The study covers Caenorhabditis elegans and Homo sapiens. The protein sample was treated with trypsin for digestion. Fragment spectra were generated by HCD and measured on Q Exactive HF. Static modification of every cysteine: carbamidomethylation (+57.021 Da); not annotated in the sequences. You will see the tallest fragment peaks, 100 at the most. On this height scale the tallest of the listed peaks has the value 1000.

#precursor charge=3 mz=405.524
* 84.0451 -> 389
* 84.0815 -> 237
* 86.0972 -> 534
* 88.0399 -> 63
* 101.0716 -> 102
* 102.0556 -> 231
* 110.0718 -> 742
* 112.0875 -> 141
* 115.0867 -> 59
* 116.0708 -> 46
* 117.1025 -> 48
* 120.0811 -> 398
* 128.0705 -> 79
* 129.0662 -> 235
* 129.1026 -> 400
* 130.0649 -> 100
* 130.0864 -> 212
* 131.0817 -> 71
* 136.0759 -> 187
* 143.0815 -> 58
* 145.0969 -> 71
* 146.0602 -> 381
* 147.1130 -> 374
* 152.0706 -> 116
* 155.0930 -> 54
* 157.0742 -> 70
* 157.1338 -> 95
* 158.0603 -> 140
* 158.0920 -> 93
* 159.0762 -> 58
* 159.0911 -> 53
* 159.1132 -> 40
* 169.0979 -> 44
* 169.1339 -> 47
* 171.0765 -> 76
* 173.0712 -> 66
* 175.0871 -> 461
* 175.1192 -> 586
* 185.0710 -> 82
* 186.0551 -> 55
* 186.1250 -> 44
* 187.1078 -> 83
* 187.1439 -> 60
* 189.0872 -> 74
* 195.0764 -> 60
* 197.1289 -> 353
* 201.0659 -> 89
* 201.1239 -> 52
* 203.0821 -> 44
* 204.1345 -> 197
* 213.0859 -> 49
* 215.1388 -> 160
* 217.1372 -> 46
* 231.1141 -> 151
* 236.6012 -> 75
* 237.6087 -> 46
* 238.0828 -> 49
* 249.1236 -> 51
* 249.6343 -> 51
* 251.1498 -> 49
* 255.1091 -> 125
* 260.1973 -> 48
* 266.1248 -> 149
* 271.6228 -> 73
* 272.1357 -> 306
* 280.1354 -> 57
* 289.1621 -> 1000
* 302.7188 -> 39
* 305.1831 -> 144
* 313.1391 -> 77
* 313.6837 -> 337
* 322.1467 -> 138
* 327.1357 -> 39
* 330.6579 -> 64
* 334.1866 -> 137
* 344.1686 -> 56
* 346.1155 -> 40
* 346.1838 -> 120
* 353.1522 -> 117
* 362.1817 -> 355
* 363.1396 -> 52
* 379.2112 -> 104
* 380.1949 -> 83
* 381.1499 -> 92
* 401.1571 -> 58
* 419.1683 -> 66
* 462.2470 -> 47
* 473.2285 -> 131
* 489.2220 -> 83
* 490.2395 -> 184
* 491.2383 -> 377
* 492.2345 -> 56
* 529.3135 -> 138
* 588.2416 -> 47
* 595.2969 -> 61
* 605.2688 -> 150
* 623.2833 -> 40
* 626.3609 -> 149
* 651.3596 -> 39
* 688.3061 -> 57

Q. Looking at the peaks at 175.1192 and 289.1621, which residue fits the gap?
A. The peaks are 114.0429 apart, matching asparagine (N) with residue mass 114.0429.

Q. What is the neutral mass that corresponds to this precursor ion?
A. The expression (m/z − 1.00728) × 3 evaluates to 1213.550 Da.

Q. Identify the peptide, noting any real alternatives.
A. EIHQDTW(+15.99)NR - high

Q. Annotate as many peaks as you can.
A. 84.0451 = imm E-H2O | 86.0972 = imm L/I | 88.0399 = imm D | 101.0716 = imm Q | 102.0556 = a1 | 110.0718 = imm H | 112.0875 = imm R-NH3 | 158.0920 = y1-NH3 | 159.0911 = imm W | 175.1192 = y1 | 215.1388 = a2 | 237.6087 = y3-NH3 2+ | 272.1357 = y2-NH3 | 289.1621 = y2 | 362.1817 = b3-H2O | 379.2112 = int(IHQ) | 380.1949 = b3 | 473.2285 = y3-H2O | 490.2395 = b4-H2O | 491.2383 = y3 | 605.2688 = b5-H2O | 623.2833 = b5

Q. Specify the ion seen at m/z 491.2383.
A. m/z 491.2383, ion y3, the last 3 residues (WNR), charge 1+.

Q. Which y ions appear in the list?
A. y1, y2 and y3.

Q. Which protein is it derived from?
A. Nematode cuticle collagen N-terminal domain-containing protein (col-140, Q19813, Caenorhabditis elegans), residues 46 to 54.